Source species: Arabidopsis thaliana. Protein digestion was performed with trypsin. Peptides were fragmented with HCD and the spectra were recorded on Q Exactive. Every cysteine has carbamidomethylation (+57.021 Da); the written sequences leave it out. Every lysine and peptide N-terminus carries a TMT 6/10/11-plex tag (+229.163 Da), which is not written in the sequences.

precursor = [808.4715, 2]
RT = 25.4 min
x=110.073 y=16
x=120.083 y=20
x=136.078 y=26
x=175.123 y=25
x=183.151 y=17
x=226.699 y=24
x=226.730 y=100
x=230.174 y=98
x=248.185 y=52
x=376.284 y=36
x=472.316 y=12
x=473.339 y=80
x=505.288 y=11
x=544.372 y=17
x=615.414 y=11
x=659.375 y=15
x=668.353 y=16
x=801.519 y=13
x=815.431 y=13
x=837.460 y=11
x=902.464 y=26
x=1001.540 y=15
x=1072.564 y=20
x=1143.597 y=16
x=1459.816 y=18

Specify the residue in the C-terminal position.
K (lysine).

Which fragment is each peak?
376.284 y1
473.339 y2
544.372 y3
615.414 y4
801.519 y6
505.288 b3
668.353 b4
815.431 b5
902.464 b6
1001.540 b7
1072.564 b8
1143.597 b9
120.083 immonium F
136.078 immonium Y
230.174 cleaved tag

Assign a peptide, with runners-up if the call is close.
TSSYFSVAAPK - 0.99

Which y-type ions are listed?
y1, y2, y3, y4 and y6.

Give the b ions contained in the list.
b3, b4, b5, b6, b7, b8 and b9.

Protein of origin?
Jacalin-related lectin 5 (JAL5, Q9ZU23), residues 92 to 102; it is shared, with other genes numbering 4.